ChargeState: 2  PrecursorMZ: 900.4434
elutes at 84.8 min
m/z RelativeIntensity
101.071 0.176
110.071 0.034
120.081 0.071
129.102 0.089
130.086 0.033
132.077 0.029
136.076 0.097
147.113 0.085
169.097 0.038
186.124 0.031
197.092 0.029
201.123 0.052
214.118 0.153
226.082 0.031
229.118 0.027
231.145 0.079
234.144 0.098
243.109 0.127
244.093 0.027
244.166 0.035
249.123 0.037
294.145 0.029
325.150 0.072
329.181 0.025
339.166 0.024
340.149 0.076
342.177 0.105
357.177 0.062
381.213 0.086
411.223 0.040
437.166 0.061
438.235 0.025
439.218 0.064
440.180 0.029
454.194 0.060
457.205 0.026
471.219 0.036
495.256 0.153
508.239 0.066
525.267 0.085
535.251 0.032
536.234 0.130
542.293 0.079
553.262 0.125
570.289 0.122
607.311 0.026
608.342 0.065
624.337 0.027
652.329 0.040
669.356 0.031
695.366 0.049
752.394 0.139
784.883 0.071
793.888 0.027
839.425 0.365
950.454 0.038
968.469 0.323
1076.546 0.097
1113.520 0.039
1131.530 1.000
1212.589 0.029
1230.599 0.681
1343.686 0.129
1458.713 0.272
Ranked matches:
1. VNQN(+0.98)LVYESGSLNFSK, probability 0.99
Mods: deamidation on N4
Elemental formula: C79H122N20O28
Error: -0.8 ppm
Organism: Homo sapiens
Order not fixed by the main ion series: V1-N2
Peaks accounted for: 101.071 immonium Q; 120.081 immonium F; 129.102 y1-H2O; 130.086 y1-NH3; 136.076 immonium Y; 147.113 y1; 186.124 a2; 197.092 b2-NH3; 201.123 internal SL; 214.118 b2; 229.118 internal N(+0.98)L; 234.144 y2; 243.109 internal NQ; 244.093 internal QN(+0.98); 325.150 b3-NH3; 342.177 b3; 357.177 internal QN(+0.98)L; 381.213 y3; 437.166 internal YESG; 440.180 b4-NH3; 457.205 b4; 471.219 internal NQN(+0.98)L; 495.256 y4; 542.293 a5; 553.262 b5-NH3; 570.289 b5; 608.342 y5; 652.329 b6-NH3; 669.356 b6; 695.366 y6; 752.394 y7; 784.883 y14-H2O++; 793.888 y14++; 839.425 y8; 950.454 y9-H2O; 968.469 y9; 1113.520 y10-H2O; 1131.530 y10; 1212.589 y11-H2O; 1230.599 y11; 1343.686 y12; 1458.713 y13

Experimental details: Sample organism: Homo sapiens. The sample: extract: depleted plasma, basic reversed-phase peptide fraction; fraction: 7. Cleavage enzyme: trypsin. Fragment ions were generated by HCD.